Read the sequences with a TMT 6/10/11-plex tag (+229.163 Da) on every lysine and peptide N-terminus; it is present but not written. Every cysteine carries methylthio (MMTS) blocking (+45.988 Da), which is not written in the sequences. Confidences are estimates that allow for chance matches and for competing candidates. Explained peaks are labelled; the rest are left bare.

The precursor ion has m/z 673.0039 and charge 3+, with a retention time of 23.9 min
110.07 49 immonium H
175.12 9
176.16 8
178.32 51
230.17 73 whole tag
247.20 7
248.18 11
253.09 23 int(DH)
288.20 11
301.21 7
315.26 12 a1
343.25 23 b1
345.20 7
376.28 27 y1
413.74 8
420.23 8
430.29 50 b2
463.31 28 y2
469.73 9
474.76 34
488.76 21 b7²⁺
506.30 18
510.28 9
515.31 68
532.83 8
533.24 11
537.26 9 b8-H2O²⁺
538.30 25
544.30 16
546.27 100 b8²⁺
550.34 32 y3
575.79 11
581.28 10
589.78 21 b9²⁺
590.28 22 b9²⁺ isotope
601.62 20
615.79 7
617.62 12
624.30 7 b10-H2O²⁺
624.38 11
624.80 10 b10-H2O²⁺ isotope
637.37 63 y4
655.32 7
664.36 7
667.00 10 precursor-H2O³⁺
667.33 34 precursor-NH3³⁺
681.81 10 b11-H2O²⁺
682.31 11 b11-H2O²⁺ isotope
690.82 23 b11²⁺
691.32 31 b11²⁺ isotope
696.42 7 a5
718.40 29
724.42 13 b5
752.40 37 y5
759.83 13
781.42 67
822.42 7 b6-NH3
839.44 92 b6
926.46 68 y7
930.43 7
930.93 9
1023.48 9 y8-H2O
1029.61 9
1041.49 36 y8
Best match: LSPS[Dehydrated]QDHDSSDSSSK (0.75); LSPSQD[Dehydrated]HDSSDSSSK (0.05)
Protein match: Striated muscle-specific serine/threonine-protein kinase (Speg, Q62407); Protein positions: 857-871; Species: Mus musculus; Observed mass: 2015.990 Da

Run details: The sample is from Mus musculus. Conditions of this sample: strain: C57BL/6J; material: quadriceps muscle; extract: TiO2 phosphopeptide enrichment (acetyl-lysine flow-through); sex: male; mixed groups: young, aged, aged + Corylin, pooled reference. The proteins were cleaved with trypsin. MS instrument: Orbitrap Fusion Lumos.